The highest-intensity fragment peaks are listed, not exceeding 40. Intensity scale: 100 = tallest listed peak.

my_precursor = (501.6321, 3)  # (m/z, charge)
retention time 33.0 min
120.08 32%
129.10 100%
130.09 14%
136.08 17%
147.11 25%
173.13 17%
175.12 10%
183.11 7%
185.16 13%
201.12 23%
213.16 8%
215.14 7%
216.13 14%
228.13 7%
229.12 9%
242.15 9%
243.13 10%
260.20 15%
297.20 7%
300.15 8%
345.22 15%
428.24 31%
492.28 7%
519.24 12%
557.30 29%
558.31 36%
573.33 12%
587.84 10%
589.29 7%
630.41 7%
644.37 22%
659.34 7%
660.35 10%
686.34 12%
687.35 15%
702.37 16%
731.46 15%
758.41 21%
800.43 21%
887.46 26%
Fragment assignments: y1 147.11, y2 260.20, y5 630.41, y6 731.46, y10^2+ 587.84, y11^2+ 644.37, b2 216.13, b6 659.34, y1-H2O 129.10, y1-NH3 130.09, b8-H2O^2+ 428.24, b9-H2O^2+ 492.28
Assignment: SKLNTDITKLELK
Match probability: 99%
Modifications: none | Chemical formula: C66H119N17O22 | Precursor mass error: +1.9 ppm | Explained intensity: 39% | Backbone bonds with an ion: 7 of 12 | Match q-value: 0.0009 | Organism: Caenorhabditis elegans | Neutral mass: 1501.874 Da | Order not fixed by the main ion series: S1-K2, N4-D6, K9-E11

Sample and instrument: The material is from Caenorhabditis elegans. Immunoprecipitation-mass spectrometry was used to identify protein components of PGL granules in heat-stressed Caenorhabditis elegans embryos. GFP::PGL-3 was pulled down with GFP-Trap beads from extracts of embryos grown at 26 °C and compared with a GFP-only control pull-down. Experimental condition: material: embryos; treatment: heat stress (26 °C); extract: GFP-Trap immunoprecipitation. The peptides result from digestion with trypsin. Fragment spectra were generated by HCD and measured on Orbitrap Exploris 480.